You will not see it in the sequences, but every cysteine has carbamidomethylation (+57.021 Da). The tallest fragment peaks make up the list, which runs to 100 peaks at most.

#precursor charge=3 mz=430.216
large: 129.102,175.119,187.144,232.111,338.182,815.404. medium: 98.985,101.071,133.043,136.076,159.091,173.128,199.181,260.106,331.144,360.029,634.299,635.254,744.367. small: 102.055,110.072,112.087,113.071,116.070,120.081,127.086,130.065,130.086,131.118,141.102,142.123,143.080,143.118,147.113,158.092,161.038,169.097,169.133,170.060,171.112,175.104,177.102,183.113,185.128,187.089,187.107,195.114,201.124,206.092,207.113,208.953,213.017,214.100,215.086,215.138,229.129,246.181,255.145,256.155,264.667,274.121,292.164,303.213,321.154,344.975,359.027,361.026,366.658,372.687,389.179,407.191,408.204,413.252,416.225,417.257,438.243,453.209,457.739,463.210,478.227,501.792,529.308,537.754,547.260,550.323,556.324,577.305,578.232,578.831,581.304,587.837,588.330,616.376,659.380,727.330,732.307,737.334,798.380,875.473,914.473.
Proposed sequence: TICVAYKDYR, probability 0.99
Intensity explained: 57%
Backbone bonds with an ion: 8 of 9
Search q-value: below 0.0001
Source protein: Cation-transporting P-type ATPase N-terminal domain-containing protein (DPMN_121501, A0A9D4JTL6)
Location: 792-801
Residues whose order the peaks leave open: T1-I2
Fragment annotation: 187.144 a2, 338.182 y2, 232.111 internal CV-28, 815.404 y6, 175.119 y1, 744.367 y5, 136.076 imm(Y), 260.106 internal CV, 133.043 imm(C(cam)), 331.144 internal CVA, 581.304 y4, 143.118 internal VA-28, 914.473 y7, 453.209 y3, 215.138 b2, 158.092 y1-17, 274.121 internal IC, 478.227 internal AYKD, 408.204 y6^2, 321.154 y2-17, 537.754 y8^2, 171.112 internal VA, 112.087 imm(R-17), 798.380 y6-17, 292.164 internal YK, 372.687 y5^2, 457.739 y7^2, 407.191 internal YKD

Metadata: The sample derives from Dreissena polymorpha. Enzymatic digestion was performed using trypsin. Instrument for these spectra: Q Exactive HF.